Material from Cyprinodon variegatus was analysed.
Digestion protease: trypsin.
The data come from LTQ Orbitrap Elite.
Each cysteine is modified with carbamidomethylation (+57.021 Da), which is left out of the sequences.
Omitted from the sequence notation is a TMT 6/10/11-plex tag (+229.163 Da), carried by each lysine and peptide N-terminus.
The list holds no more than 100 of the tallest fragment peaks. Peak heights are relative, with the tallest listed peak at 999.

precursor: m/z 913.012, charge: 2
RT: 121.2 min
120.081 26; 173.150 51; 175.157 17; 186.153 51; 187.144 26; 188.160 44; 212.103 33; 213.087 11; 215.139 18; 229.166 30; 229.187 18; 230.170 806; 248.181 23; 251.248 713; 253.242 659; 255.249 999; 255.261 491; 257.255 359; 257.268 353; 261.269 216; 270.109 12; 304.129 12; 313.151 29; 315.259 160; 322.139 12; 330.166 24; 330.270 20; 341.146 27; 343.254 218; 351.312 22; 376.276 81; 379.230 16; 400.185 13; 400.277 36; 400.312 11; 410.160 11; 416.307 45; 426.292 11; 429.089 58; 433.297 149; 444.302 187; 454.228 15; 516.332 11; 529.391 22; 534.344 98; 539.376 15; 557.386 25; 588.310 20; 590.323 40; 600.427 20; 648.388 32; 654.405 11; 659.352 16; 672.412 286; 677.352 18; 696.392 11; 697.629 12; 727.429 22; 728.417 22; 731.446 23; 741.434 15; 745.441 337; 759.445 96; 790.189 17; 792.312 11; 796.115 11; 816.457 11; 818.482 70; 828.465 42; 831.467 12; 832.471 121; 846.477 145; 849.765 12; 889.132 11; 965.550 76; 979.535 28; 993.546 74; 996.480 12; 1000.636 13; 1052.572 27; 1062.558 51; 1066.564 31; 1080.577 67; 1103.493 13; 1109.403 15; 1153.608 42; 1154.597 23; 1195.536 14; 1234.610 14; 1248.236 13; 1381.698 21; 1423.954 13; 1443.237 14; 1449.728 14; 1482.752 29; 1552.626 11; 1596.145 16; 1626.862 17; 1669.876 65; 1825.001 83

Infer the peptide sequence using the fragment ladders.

Neutral precursor mass: 1824.009 Da, from m/z 913.012 at charge 2+.

y ions read from the C-terminal end; the starting point is water plus a proton (19.018):
y1 376.276: +357.258 = K(+229.16)
y2 433.297: +57.021 = G
y3 534.344: +101.047 = T
y4 648.388: +114.044 = N
y5 745.441: +97.053 = P
y6 832.471: +87.030 = S
y7 979.535: +147.064 = F
y8 1066.564: +87.029 = S
y9 1153.608: +87.044 = S
y(n) 1482.752: +329.144 = a gap (residues unknown)
Last y ion to whole peptide (MH+): 342.26 = L/I with the terminal +229.16

b ladder as read from the N-terminus, with a proton (1.007) as the base:
b1 343.254: +342.247 = L/I with the terminal +229.16
b2 444.302: +101.048 = T
b3 557.386: +113.084 = L/I
b4 672.412: +115.026 = D
b5 759.445: +87.033 = S
b6 846.477: +87.032 = S
b7 993.546: +147.069 = F
b8 1080.577: +87.031 = S

Match: LTLDSSFSPNTGK, calculated mass 1824.003 Da. The ladders do not distinguish L from I.

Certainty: 99%
Ion assignments: 120.081 (imm. F), 230.170 (whole tag), 304.129 (int(SSF-H2O)), 313.151 (int(PNT)), 315.259 (a1), 322.139 (int(SSF)), 330.166 (int(TLD)), 343.254 (b1), 376.276 (y1), 400.185 (int(SPNT)), 416.307 (a2), 426.292 (b2-H2O), 433.297 (y2), 444.302 (b2), 516.332 (y3-H2O), 529.391 (a3), 534.344 (y3), 539.376 (b3-H2O), 557.386 (b3), 648.388 (y4), 654.405 (b4-H2O), 672.412 (b4), 727.429 (y5-H2O), 728.417 (y5-NH3), 731.446 (a5), 741.434 (b5-H2O), 745.441 (y5), 759.445 (b5), 818.482 (a6), 828.465 (b6-H2O), 832.471 (y6), 846.477 (b6), 965.550 (a7), 979.535 (y7), 993.546 (b7), 1062.558 (b8-H2O), 1066.564 (y8), 1080.577 (b8), 1153.608 (y9), 1482.752 (y12), 1825.001 (precursor)